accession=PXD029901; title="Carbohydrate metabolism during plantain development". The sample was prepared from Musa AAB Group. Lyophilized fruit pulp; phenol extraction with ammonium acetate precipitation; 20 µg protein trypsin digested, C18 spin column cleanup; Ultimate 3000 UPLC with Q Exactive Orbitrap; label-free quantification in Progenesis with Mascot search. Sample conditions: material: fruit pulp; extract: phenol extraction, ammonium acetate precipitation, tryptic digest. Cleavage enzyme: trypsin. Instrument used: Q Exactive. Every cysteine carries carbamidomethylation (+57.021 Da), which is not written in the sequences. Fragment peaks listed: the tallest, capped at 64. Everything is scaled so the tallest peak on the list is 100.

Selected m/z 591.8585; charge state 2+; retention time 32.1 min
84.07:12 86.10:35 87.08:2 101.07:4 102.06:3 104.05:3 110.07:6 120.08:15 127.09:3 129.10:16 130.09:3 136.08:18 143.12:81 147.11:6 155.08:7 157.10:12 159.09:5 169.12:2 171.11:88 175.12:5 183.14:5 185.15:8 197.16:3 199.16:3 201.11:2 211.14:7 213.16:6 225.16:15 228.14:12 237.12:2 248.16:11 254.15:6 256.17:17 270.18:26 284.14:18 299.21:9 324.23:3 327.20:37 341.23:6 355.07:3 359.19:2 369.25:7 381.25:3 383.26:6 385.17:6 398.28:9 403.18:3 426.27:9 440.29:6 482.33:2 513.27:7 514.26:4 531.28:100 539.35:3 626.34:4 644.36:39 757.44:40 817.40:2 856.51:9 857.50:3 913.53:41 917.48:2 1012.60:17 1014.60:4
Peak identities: 86.10 (L/I immonium); 102.06 (E immonium); 127.09 (int. PG-28); 129.10 (y1-18); 130.09 (y1-17); 143.12 (a2); 147.11 (y1); 155.08 (int. PG); 171.11 (b2); 211.14 (int. LP); 213.16 (int. VI); 248.16 (y2); 256.17 (int. VVG); 270.18 (b3); 299.21 (a4); 324.23 (int. ILP); 327.20 (b4); 359.19 (y3-18); 369.25 (int. VGVI); 381.25 (int. ILPG); 383.26 (int. GVIL); 385.17 (int. PGET); 398.28 (a5); 426.27 (b5); 513.27 (y5-18); 531.28 (y5); 539.35 (b6); 626.34 (y6-18); 644.36 (y6); 757.44 (y7); 856.51 (y8); 913.53 (y9); 1012.60 (y10)
Match: AVVGVILPGETK
Confidence: very high, 99%
Competing matches: none close
Elemental formula: C54H95N13O16; Backbone bonds with an ion: 8 of 11